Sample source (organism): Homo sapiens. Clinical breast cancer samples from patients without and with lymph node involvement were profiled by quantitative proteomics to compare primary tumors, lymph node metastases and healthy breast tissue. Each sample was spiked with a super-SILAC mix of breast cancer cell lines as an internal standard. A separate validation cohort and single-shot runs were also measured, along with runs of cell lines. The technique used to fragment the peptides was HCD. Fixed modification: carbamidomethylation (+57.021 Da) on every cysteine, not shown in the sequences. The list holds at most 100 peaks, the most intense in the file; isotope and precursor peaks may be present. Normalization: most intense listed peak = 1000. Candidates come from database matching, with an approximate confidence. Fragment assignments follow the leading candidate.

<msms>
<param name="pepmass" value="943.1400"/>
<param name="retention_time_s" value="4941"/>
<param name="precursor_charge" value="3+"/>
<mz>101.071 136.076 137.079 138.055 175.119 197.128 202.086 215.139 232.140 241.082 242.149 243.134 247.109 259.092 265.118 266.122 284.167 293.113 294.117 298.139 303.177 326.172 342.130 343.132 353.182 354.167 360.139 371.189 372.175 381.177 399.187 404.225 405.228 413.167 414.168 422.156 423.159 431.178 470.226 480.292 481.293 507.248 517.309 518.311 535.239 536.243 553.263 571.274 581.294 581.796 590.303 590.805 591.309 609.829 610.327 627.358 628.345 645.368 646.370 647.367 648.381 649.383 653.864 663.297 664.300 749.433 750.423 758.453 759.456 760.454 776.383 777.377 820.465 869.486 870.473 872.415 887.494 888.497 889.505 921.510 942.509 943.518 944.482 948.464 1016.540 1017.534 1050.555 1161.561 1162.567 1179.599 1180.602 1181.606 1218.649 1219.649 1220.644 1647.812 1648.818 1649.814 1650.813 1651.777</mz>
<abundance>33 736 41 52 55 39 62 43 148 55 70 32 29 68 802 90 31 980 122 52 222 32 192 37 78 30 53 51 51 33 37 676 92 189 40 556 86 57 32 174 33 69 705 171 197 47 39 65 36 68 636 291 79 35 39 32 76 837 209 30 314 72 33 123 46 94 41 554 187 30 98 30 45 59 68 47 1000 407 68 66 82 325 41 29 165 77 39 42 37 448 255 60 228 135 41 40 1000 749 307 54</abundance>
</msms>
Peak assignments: 101.071: a1, 136.076: imm(Y), 137.079: imm(Y) isotope, 175.119: y1, 197.128: int IT-H2O, 215.139: int IT, 232.140: y2, 241.082: int Q(+0.98)E-H2O, 242.149: int LQ, 243.134: int EL, 259.092: int Q(+0.98)E, 265.118: int YQ(+0.98)-CO, 266.122: int YQ(+0.98)-CO isotope, 293.113: int YQ(+0.98), 294.117: int YQ(+0.98) isotope, 303.177: y3, 353.182: int ELQ-H2O, 354.167: int Q(+0.98)EL-H2O, 371.189: int ELQ, 372.175: int Q(+0.98)EL, 404.225: y4, 405.228: y4 isotope, 422.156: int YQ(+0.98)E, 423.159: int YQ(+0.98)E isotope, 517.309: y5, 518.311: y5 isotope, 535.239: int YQ(+0.98)EL, 536.243: int YQ(+0.98)EL isotope, 581.294: y10-H2O++, 581.796: y10-NH3++, 590.303: y10++, 590.805: y10++ isotope, 591.309: y10++ 2nd isotope, 627.358: y6-H2O, 628.345: y6-NH3, 645.368: y6, 646.370: y6 isotope, 758.453: y7, 759.456: y7 isotope, 760.454: y7 2nd isotope, 869.486: y8-H2O, 870.473: y8-NH3, 887.494: y8, 888.497: y8 isotope, 889.505: y8 2nd isotope, 1016.540: y9, 1179.599: y10, 1180.602: y10 isotope, 1181.606: y10 2nd isotope, 1648.818: b14, 1649.814: b14 isotope, 1650.813: b14 2nd isotope
Peptide call: QRSKDEAEALYQTKYQ(+0.98)ELQITAGR - fairly confident
Modifications: deamidation on Q16
Chemical formula: C121H195N35O43
Calculated monoisotopic mass: 2826.4148 Da
Error: -5.9 ppm
Bonds covered: 10 of 23
Protein match: Keratin, type II cytoskeletal 1b (KRT77, Q7Z794)
Protein positions: 347-370
Species: Homo sapiens
Residues whose order the peaks leave open: Q1-K14